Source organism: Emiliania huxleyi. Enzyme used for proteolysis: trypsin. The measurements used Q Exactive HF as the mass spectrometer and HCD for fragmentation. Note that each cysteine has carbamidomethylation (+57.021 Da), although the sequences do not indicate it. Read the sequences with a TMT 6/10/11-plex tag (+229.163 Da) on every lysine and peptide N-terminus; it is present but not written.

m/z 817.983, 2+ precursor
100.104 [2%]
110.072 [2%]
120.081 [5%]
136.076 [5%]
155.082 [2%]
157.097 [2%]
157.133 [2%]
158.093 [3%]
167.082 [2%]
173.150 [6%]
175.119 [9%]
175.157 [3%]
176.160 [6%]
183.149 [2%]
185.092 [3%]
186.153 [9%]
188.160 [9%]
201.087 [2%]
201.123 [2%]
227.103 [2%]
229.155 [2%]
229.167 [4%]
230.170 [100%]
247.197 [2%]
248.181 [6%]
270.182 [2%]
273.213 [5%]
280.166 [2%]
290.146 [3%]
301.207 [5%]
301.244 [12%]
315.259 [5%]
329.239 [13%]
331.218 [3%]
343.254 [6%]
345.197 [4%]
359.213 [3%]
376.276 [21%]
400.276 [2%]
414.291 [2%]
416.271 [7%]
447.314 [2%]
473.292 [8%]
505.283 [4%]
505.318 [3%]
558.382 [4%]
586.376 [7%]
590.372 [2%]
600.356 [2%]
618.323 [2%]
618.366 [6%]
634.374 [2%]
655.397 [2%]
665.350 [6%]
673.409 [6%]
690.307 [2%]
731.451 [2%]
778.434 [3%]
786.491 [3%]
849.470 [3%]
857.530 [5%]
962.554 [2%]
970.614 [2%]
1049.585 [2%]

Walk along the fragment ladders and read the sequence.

The 2+ precursor at m/z 817.983 corresponds to a neutral mass of 1633.951 Da.

The y-ion series, read from the C-terminus, with a start of 19.018 (water plus a proton):
y1 376.276: +357.258 = K(+229.16)
y2 505.318: +129.042 = E
y3 665.350: +160.032 = C(+57.02)
y4 778.434: +113.084 = L/I
y5 849.470: +71.036 = A
y6 962.554: +113.084 = L/I
y7 1049.585: +87.031 = S
From: last y ion; to: whole peptide (MH+); difference: 585.37 = an open gap

b series, read from the N-terminus, starting from a proton (1.007):
b1 329.239: +328.232 = V with the terminal +229.16
b2 416.271: +87.032 = S
b3 473.292: +57.021 = G
b4 586.376: +113.084 = L/I
b5 673.409: +87.033 = S
b6 786.491: +113.082 = L/I
b7 857.530: +71.039 = A
b8 970.614: +113.084 = L/I
From the last b ion to the whole peptide (MH+, less water): 646.33 = an open gap

Matched to VSGLSLALCEK, 1633.948 Da calc. The ladders do not distinguish L from I.

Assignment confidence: 99%
Assigned peaks:
| m/z | ion |
|---|---|
| 230.17 | cleaved tag |
| 301.24 | a1 |
| 329.24 | b1 |
| 376.28 | y1 |
| 416.27 | b2 |
| 473.29 | b3 |
| 505.32 | y2 |
| 558.38 | a4 |
| 586.38 | b4 |
| 655.40 | b5-18 |
| 665.35 | y3 |
| 673.41 | b5 |
| 778.43 | y4 |
| 786.49 | b6 |
| 849.47 | y5 |
| 857.53 | b7 |
| 962.55 | y6 |
| 970.61 | b8 |
| 1049.59 | y7 |